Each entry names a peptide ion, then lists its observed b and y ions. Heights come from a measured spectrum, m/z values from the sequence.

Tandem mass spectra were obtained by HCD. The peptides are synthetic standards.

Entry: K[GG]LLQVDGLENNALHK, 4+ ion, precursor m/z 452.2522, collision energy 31
147.113 58 y1
235.160 8 b3++
284.172 60 y2
356.229 100 b2
397.256 20 y3
413.214 23 y7++
468.293 14 y4
469.313 84 b3
469.756 20 y8++
498.267 57 y9++
555.781 62 y10++
582.336 21 y5
597.372 70 b4
605.315 32 y11++
696.379 60 y6
825.421 92 y7
938.505 11 y8
995.527 19 y9
1110.554 25 y10

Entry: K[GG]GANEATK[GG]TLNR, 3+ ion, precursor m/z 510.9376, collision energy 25
175.119 8 y1
252.150 2 y4++
289.162 21 y2
300.167 3 b2
307.648 6 b5++
343.167 8 b6++
371.204 4 b3
373.219 30 y5++
393.691 10 b7++
402.246 28 y3
423.743 48 y6++
459.262 15 y7++
485.247 7 b4
503.294 100 y4
514.760 20 b8++
565.283 13 b9++
580.805 2 y9++
614.289 41 b5
616.323 5 y10++
621.826 5 b10++
644.834 12 y11++
678.847 4 b11++
685.326 40 b6
745.432 32 y5
786.374 18 b7
846.479 35 y6
917.516 4 y7

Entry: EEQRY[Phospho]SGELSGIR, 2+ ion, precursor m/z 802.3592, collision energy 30
175.119 100 y1
288.203 6 y2
345.224 33 y3
432.257 60 y4
543.252 22 b4
545.341 89 y5
609.287 9 y10++
673.317 64 y11++
674.383 9 y6
731.405 25 y7
737.838 60 y12++
818.437 54 y8
930.335 8 b7
1059.378 42 b8
1061.466 44 y9
1172.462 26 b9
1429.599 20 b12

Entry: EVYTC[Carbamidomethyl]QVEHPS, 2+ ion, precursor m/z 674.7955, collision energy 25
203.103 31 y2
229.118 57 b2
340.162 31 y3
392.182 15 b3
428.685 26 y7++
469.204 35 y4
479.208 36 y8++
493.229 8 b4
560.740 100 y9++
568.273 41 y5
610.274 4 y10++
653.260 3 b5
696.331 38 y6
781.319 7 b6
856.362 84 y7
880.387 4 b7
957.409 91 y8
1009.430 3 b8
1120.473 80 y9
1146.488 5 b9

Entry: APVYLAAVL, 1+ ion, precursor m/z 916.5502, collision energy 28
169.097 4 b2
231.170 2 y2
268.166 15 b3
431.229 33 b4
486.329 1 y5
544.313 70 b5
615.350 100 b6
649.392 2 y6
686.387 87 b7
785.456 38 b8

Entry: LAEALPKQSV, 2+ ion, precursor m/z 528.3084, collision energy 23
118.086 4 y1
185.128 29 b2
205.118 10 y2
279.666 3 y5++
314.171 17 b3
333.177 2 y3
385.208 29 b4
436.248 7 y8++
461.272 4 y4
469.769 5 b9++
471.766 2 y9++
498.292 28 b5
558.325 100 y5
671.409 20 y6
742.446 21 y7
851.499 9 b8
871.488 27 y8
938.531 6 b9
942.525 9 y9

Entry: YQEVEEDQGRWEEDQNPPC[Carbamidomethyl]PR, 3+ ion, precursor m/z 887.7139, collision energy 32
175.119 16 y1
272.172 15 y2
292.129 73 b2
313.658 16 y5++
421.172 45 b3
529.255 16 y4
626.308 84 y5
740.351 23 y6
792.355 8 y12++
820.865 16 y13++
868.409 48 y7
884.895 100 y14++
942.408 27 y15++
983.436 8 y8
1006.929 43 y16++
1071.451 75 y17++
1112.479 19 y9
1120.985 59 y18++
1185.506 92 y19++
1241.521 26 y10
1249.536 9 y20++

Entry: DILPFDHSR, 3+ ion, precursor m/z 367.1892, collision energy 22
229.118 15 b2
262.151 1 y2
331.156 5 y5++
379.683 100 y6++
399.210 5 y3
436.225 49 y7++
514.237 9 y4
661.305 16 y5
758.358 6 y6

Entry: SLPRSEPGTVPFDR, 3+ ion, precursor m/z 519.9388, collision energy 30
175.119 12 y1
201.123 12 b2
267.637 34 y4++
290.146 2 y2
317.171 1 y5++
412.717 2 b8++
437.214 10 y3
444.732 3 y8++
463.241 5 b9++
534.267 100 y4
633.336 6 y5
670.352 26 b6
679.347 60 y12++
734.383 3 y6
791.405 3 y7
824.426 7 b8
888.457 2 y8
925.474 13 b9
1024.542 4 b10

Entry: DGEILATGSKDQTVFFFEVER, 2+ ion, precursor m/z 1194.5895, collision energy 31
175.119 28 y1
302.098 100 b3
403.230 20 y3
415.182 64 b4
528.266 12 b5
532.273 11 y4
679.341 10 y5
826.409 20 y6
895.441 17 y15++
930.960 28 y16++
973.478 44 y7
987.502 18 y17++
1044.044 11 y18++
1072.546 22 y8
1173.594 26 y9
1301.652 29 y10
1416.679 46 y11
1631.806 13 y13
1688.828 45 y14
1789.875 20 y15
1860.913 24 y16

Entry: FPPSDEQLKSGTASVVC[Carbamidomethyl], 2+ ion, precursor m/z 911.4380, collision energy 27
179.048 49 y1
245.128 49 b2
278.117 51 y2
377.185 5 y3
544.240 5 b5
673.283 7 b6
679.833 5 b13++
723.349 15 b14++
772.883 22 b15++
780.356 10 y8
789.377 15 y15++
801.341 10 b7
822.417 32 b16++
837.904 100 y16++
908.451 10 y9
914.425 27 b8
1021.535 7 y10
1042.520 15 b9
1149.593 5 y11
1278.636 10 y12
1287.622 5 b12
1358.659 10 b13
1445.691 7 b14
1544.759 15 b15
1577.748 44 y15
1643.828 5 b16

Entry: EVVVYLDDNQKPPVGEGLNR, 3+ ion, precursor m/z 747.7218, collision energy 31
175.119 2 y1
229.118 37 b2
289.162 1 y2
328.187 21 b3
421.230 1 y8++
427.255 5 b4
459.267 8 y4
469.756 14 y9++
533.804 4 y10++
588.310 1 y5
590.318 2 b5
645.331 12 y6
654.855 5 y12++
712.368 6 y13++
744.400 2 y7
769.882 11 y14++
826.424 15 y15++
827.428 4 b15++
841.453 12 y8
907.955 26 y16++
938.505 100 y9
957.489 14 y17++
1007.024 9 y18++
1066.600 8 y10
1194.659 2 y11
1308.702 1 y12
1538.756 1 y14

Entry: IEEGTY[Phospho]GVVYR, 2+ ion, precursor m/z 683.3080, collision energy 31
175.119 31 y1
243.134 80 b2
338.182 53 y2
372.177 9 b3
437.251 61 y3
469.213 23 y7++
497.723 15 y8++
536.319 11 y4
562.245 6 y9++
593.341 65 y5
626.766 1 y10++
836.370 45 y6
937.418 24 y7
994.439 100 y8
1123.482 29 y9
1252.525 10 y10